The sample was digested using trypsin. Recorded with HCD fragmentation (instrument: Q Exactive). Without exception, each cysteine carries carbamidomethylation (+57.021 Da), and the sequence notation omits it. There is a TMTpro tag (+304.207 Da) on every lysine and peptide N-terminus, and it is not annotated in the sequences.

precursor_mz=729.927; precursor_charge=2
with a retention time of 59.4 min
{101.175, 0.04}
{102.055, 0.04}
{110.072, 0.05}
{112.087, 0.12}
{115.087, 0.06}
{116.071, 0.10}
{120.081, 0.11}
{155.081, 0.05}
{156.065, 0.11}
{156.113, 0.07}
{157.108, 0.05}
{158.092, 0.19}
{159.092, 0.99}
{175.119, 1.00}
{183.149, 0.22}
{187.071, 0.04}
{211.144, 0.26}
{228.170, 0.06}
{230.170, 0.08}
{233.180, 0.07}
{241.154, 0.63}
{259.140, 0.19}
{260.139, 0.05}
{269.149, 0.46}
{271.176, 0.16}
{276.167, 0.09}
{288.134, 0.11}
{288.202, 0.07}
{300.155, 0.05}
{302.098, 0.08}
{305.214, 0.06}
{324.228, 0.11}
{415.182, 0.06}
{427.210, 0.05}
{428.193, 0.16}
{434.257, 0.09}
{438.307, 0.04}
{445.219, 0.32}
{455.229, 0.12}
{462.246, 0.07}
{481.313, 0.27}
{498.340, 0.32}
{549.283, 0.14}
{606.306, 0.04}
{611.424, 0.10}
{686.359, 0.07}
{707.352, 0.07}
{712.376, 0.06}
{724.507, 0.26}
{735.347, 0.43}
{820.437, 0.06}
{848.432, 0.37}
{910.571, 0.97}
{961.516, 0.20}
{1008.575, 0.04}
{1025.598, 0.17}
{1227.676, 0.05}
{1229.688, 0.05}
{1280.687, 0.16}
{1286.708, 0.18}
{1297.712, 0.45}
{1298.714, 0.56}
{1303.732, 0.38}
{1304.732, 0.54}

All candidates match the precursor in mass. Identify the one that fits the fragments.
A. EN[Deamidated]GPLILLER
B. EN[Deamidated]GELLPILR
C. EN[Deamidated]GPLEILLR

B, EN[Deamidated]GELLPILR.

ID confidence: secure
Fragment annotation: 102.06 is E immonium, 112.09 is R-NH3 immonium, 157.11 is y1-H2O+, 158.09 is y1-NH3+, 175.12 is y1+, 271.18 is y2-NH3+, 288.20 is y2+, 300.16 is internal-GEL, 302.10 is internal-N[Deamidated]GE, 305.21 is tag ion, 324.23 is internal-LLP, 415.18 is internal-N[Deamidated]GEL, 434.26 is b1+, 481.31 is y4-NH3+, 498.34 is y4+, 549.28 is b2+, 606.31 is b3+, 611.42 is y5+, 707.35 is a4+, 724.51 is y6+, 735.35 is b4+, 820.44 is a5+, 848.43 is b5+, 910.57 is y8+, 961.52 is b6+, 1008.58 is y9-NH3+, 1025.60 is y9+